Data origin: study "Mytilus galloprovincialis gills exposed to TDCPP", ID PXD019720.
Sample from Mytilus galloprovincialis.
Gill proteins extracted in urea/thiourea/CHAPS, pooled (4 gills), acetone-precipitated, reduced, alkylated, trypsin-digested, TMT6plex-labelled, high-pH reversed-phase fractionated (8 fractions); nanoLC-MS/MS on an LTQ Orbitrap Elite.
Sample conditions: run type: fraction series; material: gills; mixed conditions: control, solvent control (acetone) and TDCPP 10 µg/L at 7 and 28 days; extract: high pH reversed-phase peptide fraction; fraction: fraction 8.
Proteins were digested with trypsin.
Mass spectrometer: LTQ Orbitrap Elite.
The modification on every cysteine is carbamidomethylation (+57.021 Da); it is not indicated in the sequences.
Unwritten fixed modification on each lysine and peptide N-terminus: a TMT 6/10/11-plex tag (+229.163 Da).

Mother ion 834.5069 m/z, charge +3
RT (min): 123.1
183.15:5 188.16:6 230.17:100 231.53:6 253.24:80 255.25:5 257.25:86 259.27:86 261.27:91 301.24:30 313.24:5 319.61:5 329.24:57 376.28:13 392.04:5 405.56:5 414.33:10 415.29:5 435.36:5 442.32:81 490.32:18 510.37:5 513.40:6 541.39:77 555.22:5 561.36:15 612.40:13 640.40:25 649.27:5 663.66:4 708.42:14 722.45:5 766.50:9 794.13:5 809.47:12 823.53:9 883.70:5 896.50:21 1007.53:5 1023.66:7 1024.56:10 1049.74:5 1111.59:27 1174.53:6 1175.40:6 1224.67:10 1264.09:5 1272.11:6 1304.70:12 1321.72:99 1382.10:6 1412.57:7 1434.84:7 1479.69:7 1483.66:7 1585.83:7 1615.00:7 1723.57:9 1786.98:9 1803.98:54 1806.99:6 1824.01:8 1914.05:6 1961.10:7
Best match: VIVPQGKPISQSTFANK [very strong, 99%]
Modifications: only the fixed ones
Chemical formula: C106[13C]12H196N25[15N]3O30
Share of listed intensity explained: 52%
Residues the ladder does not order: P4-Q5
Fragment assignments:
* 230.17 = tag ion
* 301.24 = a1
* 329.24 = b1
* 376.28 = y1
* 414.33 = a2
* 415.29 = int(GK)
* 442.32 = b2
* 490.32 = y2
* 513.40 = a3
* 541.39 = b3
* 561.36 = y3
* 640.40 = int(PQGK)
* 708.42 = y4
* 766.50 = b5
* 809.47 = y5
* 823.53 = b6
* 896.50 = y6
* 1007.53 = y7-NH3
* 1024.56 = y7
* 1111.59 = y8
* 1224.67 = y9
* 1304.70 = y10-NH3
* 1321.72 = y10
* 1961.10 = y14